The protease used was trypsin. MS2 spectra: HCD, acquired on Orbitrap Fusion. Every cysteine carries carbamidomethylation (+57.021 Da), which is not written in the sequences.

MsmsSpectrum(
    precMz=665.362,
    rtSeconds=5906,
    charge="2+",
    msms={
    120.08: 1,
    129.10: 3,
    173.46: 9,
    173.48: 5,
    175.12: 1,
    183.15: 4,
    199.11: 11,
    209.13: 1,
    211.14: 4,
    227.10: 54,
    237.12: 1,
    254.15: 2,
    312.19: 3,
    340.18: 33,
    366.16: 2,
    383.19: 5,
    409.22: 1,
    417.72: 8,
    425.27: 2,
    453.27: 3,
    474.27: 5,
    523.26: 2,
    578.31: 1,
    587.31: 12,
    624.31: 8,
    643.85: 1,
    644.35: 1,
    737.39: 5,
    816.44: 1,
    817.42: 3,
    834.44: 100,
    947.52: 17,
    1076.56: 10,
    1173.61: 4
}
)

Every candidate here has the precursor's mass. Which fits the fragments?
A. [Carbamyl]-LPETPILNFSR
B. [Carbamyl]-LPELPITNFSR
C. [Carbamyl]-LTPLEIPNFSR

[Carbamyl]-LPELPITNFSR, listed as B.

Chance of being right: 85%
Marked peaks: 120.08 -> imm F; 129.10 -> a1; 175.12 -> y1; 183.15 -> internal LP-28; 199.11 -> internal PE-28; 211.14 -> internal LP; 227.10 -> internal PE; 254.15 -> b2; 312.19 -> internal PIT; 340.18 -> internal PEL; 383.19 -> b3; 409.22 -> y3; 417.72 -> y7(2+); 425.27 -> internal LPIT; 453.27 -> internal ELPI; 474.27 -> y8(2+); 523.26 -> y4; 578.31 -> y10-18(2+); 587.31 -> y10(2+); 624.31 -> y5; 737.39 -> y6; 816.44 -> y7-18; 817.42 -> y7-17; 834.44 -> y7; 947.52 -> y8; 1076.56 -> y9; 1173.61 -> y10